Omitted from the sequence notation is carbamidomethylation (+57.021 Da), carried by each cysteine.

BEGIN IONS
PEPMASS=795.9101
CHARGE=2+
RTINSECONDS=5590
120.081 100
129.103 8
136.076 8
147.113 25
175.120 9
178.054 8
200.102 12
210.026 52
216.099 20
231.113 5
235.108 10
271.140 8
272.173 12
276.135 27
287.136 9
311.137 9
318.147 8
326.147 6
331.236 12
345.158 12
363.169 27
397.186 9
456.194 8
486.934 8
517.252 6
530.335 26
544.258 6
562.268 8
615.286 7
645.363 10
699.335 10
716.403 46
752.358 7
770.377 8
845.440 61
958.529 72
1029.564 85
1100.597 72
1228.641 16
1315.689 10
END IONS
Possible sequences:
1. GAFSQAALEADAQAIK - 0.99
Mods: none
Calculated mass: 1589.8049 Da
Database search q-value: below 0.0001
Residues whose order the peaks leave open: G1-F3, A12-Q13, A14-I15
Ions assigned: 147.113 -> y1, 331.236 -> y3, 530.335 -> y5, 645.363 -> y6, 716.403 -> y7, 845.440 -> y8, 958.529 -> y9, 1029.564 -> y10, 1100.597 -> y11, 1228.641 -> y12, 1315.689 -> y13, 276.135 -> b3, 363.169 -> b4, 562.268 -> b6, 129.103 -> y1-H2O, 345.158 -> b4-H2O, 544.258 -> b6-H2O, 615.286 -> b7-H2O, 200.102 -> int. QA, 216.099 -> int. SQ, 235.108 -> int. FS, 271.140 -> int. QAA, 287.136 -> int. SQA, 120.081 -> imm(F)

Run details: The proteins underwent trypsin digestion. For these measurements the instrument was Q Exactive.